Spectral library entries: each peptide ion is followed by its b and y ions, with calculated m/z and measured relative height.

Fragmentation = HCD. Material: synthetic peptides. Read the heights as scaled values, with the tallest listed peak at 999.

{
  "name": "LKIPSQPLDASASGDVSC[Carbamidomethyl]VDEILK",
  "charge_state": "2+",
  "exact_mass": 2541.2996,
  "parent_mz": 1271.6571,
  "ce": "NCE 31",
  "mz": [147.113,242.186,260.197,355.270,373.281,502.324,539.355,617.350,667.414,716.419,764.466,876.450,938.454,963.482,992.578,1062.550,1085.520,1094.526,1177.577,1234.598,1321.630,1392.667,1479.700,1550.737,1665.764,1875.900],
  "intensity": [255,999,574,924,308,531,74,468,701,170,106,170,170,383,202,340,106,361,106,319,340,244,330,457,138,393],
  "ann": ["y1+","b2+","y2+","b3+","y3+","y4+","b5+","y5+","b6+","y6+","b7+","y7+","y18++","y8+","b9+","y9+","b21++","y21++","y10+","y11+","y12+","y13+","y14+","y15+","y16+","y18+"]
}

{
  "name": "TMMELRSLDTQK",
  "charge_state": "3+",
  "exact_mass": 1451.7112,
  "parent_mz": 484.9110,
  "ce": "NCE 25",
  "mz": [147.113,233.095,376.219,480.777,545.299,610.819,676.339],
  "intensity": [20,100,50,70,100,999,160],
  "ann": ["y1+","b2+","y3+","y8++","y9++","y10++","y11++"]
}

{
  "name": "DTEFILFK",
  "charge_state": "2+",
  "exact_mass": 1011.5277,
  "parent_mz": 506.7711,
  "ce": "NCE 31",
  "mz": [147.113,217.082,294.181,346.124,407.265,493.193,520.349,606.277,667.418,796.460,897.508],
  "intensity": [430,490,999,180,709,90,450,30,979,989,30],
  "ann": ["y1+","b2+","y2+","b3+","y3+","b4+","y4+","b5+","y5+","y6+","y7+"]
}

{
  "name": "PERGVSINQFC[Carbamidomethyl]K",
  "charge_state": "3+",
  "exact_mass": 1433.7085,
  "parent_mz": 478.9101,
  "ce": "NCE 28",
  "mz": [147.113,220.616,227.103,270.150,291.639,307.143,313.666,348.660,370.208,383.204,405.202,427.230,440.225,454.212,491.259,539.294,564.793,582.270,604.814,626.326,644.809,669.335,696.313,739.410,809.397,853.453,896.429,981.511],
  "intensity": [130,30,20,140,20,340,480,80,120,30,40,250,40,480,160,260,30,320,70,979,20,230,999,370,90,140,70,40],
  "ann": ["y1+","b4++","b2+","b5++","y4++","y2+","b6++","y5++","b7++","b3+","y6++","b8++","b4+","y3+","b9++","b5+","b10++","y4+","y10++","b6+","b11++","y11++","y5+","b7+","y6+","b8+","y7+","b9+"]
}

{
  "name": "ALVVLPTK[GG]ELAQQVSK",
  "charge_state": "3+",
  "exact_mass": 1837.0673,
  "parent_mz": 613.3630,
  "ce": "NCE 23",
  "mz": [185.128,234.145,284.197,333.213,383.265,461.272,496.349,533.319,589.330,623.344,660.367,671.870,728.412,773.452,777.946,827.480,884.022,902.494,1065.630,1342.733],
  "intensity": [320,30,200,10,130,20,90,20,50,20,130,999,559,40,689,839,10,20,30,30],
  "ann": ["b2+","y2+","b3+","y3+","b4+","y4+","b5+","b9++","y5+","y10++","y6+","y11++","y12++","y7+","y13++","y14++","y15++","y8+","b9+","y11+"]
}

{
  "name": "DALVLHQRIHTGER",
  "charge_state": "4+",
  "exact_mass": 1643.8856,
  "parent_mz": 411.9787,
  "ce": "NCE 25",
  "mz": [175.119,187.071,231.619,300.155,361.183,378.536,399.224,416.230,434.741,449.253,462.231,486.948,498.770,510.627,567.300,599.290,623.842,673.376],
  "intensity": [20,150,10,30,20,250,20,430,20,689,30,999,140,90,220,10,230,40],
  "ann": ["y1+","b2+","y4++","b3+","y3+","y9+++","b4+","y10+++","y7++","y11+++","y4+","y12+++","y8++","y13+++","y9++","y5+","y10++","y11++"]
}

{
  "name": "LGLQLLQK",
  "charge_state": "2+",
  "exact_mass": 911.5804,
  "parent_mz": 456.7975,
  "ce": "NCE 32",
  "mz": [147.113,171.113,275.171,284.197,315.203,371.745,388.255,412.255,501.340,525.340,629.398,638.424,742.482,799.504],
  "intensity": [370,450,480,160,30,60,659,480,669,300,400,30,290,999],
  "ann": ["y1+","b2+","y2+","b3+","y5++","y6++","y3+","b4+","y4+","b5+","y5+","b6+","y6+","y7+"]
}

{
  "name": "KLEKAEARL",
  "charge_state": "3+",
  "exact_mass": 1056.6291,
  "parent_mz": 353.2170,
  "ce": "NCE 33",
  "mz": [242.186,288.203,344.211,359.240,371.229,408.732,465.274,488.283,559.320,687.415,816.457],
  "intensity": [69,34,224,654,86,121,138,568,999,654,241],
  "ann": ["b2+","y2+","y6++","y3+","b3+","y7++","y8++","y4+","y5+","y6+","y7+"]
}

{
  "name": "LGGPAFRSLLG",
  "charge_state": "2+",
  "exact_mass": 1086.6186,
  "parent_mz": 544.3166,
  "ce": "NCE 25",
  "mz": [171.113,189.123,228.134,325.187,393.716,396.224,430.753,450.259,459.264,487.775,506.801,543.293,545.341,692.409,699.394,763.446,786.426,860.499,899.510,917.520,974.542],
  "intensity": [130,460,120,20,70,50,789,490,759,130,440,60,160,240,60,170,160,220,999,240,549],
  "ann": ["b2+","y2+","b3+","b4+","b8++","b5+","y8++","b9++","y9++","y10++","b10++","b6+","y5+","y6+","b7+","y7+","b8+","y8+","b9+","y9+","y10+"]
}

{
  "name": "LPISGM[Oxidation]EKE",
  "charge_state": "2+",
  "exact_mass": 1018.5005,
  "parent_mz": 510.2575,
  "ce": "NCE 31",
  "mz": [148.060,211.144,276.155,324.228,405.189,411.260,453.715,609.255,696.287,744.360,809.371,906.424],
  "intensity": [40,360,70,30,60,20,999,100,679,20,400,270],
  "ann": ["y1+","b2+","y2+","b3+","y7++","b4+","y8++","y5+","y6+","b7+","y7+","y8+"]
}

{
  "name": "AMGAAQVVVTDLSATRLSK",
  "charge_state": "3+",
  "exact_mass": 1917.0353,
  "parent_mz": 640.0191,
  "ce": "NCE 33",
  "mz": [147.113,203.085,234.145,260.106,331.143,347.229,381.727,402.181,495.783,503.330,546.306,595.841,604.378,629.308,645.375,675.415,694.909,728.376,758.938,762.447,794.457,829.975,858.486,875.531,990.558,1091.605,1190.674,1289.742,1388.811],
  "intensity": [110,420,90,659,190,60,20,60,30,60,190,160,150,70,430,220,330,30,220,579,330,120,869,509,440,999,849,679,190],
  "ann": ["y1+","b2+","y2+","b3+","b4+","y3+","y7++","b5+","y9++","y4+","y10++","y11++","y5+","b7+","y12++","y6+","y13++","b8+","y14++","y7+","y15++","y16++","y17++","y8+","y9+","y10+","y11+","y12+","y13+"]
}